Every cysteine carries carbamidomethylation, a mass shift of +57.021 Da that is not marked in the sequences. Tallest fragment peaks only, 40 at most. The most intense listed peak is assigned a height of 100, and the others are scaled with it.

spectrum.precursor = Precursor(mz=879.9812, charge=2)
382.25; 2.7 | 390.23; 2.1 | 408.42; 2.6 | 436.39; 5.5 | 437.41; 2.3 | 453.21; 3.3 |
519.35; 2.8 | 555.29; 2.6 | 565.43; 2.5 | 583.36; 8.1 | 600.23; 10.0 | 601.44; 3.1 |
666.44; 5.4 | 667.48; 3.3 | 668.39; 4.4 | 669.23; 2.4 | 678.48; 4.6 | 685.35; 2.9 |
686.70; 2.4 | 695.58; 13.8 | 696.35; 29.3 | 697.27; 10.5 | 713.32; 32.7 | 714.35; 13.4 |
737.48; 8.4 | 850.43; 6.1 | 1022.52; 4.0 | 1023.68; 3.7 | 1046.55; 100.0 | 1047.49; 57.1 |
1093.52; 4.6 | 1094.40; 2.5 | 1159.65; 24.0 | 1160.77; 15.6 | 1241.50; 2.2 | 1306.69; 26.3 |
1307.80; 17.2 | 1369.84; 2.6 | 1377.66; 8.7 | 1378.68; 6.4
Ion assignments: {"390.23": "y4", "519.35": "y5 +E", "666.44": "y6 +F", "737.48": "y7 +A", "850.43": "y8 +L", "1046.55": "y10 +PV", "1159.65": "y11 +L", "1306.69": "y12 +F", "1377.66": "y13 +A", "382.25": "b4", "453.21": "b5 +A", "600.23": "b6 +F", "713.32": "b7 +L", "1022.52": "b10 +PVL", "1093.52": "b11 +A", "1369.84": "b13 +FE", "436.39": "b5-NH3", "583.36": "b6-NH3", "695.58": "b7-H2O", "696.35": "b7-NH3", "685.35": "a7", "697.27": "b7-NH3 M+1", "714.35": "b7 M+1", "1047.49": "y10 M+1", "1094.40": "b11 M+1", "1160.77": "y11 M+1", "1307.80": "y12 M+1", "1378.68": "y13 M+1"}
Rank 1: GPNLAFLPVLAFEGGTR
Confidence: 0.99
Modified residues: none
Calculated monoisotopic mass: 1757.9465 Da
Error: +0.8 ppm
Explained intensity: 92%
Backbone bonds with an ion: 9 of 16
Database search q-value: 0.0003
Residues whose order the peaks leave open: G1-L4, P8-V9, G14-R17

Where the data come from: Sample species: Oryza sativa. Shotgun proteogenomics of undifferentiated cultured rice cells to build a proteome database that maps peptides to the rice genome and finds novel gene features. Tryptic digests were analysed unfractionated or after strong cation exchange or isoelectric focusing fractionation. Sample conditions: material: undifferentiated cultured cells; extract: tryptic digest. Proteins were cut into peptides with trypsin. Data acquired on LTQ Orbitrap. The fragment scans are low resolution (about ±0.5 m/z).